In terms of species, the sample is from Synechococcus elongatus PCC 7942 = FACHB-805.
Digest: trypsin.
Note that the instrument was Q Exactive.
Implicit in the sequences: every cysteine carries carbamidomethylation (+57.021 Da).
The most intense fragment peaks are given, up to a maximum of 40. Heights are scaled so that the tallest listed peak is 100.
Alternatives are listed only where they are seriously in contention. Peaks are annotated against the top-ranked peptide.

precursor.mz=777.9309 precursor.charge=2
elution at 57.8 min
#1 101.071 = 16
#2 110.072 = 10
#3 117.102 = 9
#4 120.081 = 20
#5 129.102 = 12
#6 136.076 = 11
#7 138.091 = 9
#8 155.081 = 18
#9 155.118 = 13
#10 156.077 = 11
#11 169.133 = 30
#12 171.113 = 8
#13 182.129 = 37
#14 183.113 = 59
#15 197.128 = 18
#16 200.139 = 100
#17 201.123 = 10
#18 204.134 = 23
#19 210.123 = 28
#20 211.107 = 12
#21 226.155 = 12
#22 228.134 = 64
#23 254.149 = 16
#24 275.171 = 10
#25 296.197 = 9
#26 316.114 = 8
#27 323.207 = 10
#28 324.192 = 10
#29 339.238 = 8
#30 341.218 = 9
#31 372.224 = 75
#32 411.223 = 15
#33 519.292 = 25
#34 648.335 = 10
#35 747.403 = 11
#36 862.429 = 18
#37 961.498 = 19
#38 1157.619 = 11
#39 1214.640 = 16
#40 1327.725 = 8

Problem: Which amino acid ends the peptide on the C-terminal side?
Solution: Lysine [K].

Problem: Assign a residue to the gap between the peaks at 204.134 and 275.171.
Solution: Gap of 71.037 observed, consistent with residue mass 71.037 for alanine (A).

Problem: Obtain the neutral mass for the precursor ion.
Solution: Neutral mass: 1553.847 Da; formula: (m/z − 1.00728) × 2.

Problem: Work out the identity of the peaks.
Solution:
ion	m/z
y(2) +GK	204.134
y(3) +A	275.171
y(4) +P	372.224
y(5) +F	519.292
y(6) +E	648.335
y(7) +V	747.403
y(8) +D	862.429
y(9) +V	961.498
y(11) +PV	1157.619
y(12) +G	1214.640
y(13) +I	1327.725
b(2) +QV	228.134
b(3) +I	341.218
y(1)-H2O	129.102
b(2)-H2O	210.123
b(2)-NH3	211.107
b(3)-H2O	323.207
b(3)-NH3	324.192
a(1)	101.071
a(2)	200.139
GP internal	155.081
PV-CO internal	169.133
IG internal	171.113
PV internal	197.128
GPV internal	254.149
PVV internal	296.197
PVVD internal	411.223
Imm-F	120.081

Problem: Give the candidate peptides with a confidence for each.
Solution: QVIGPVVDVEFPAGK
Reliability: 0.99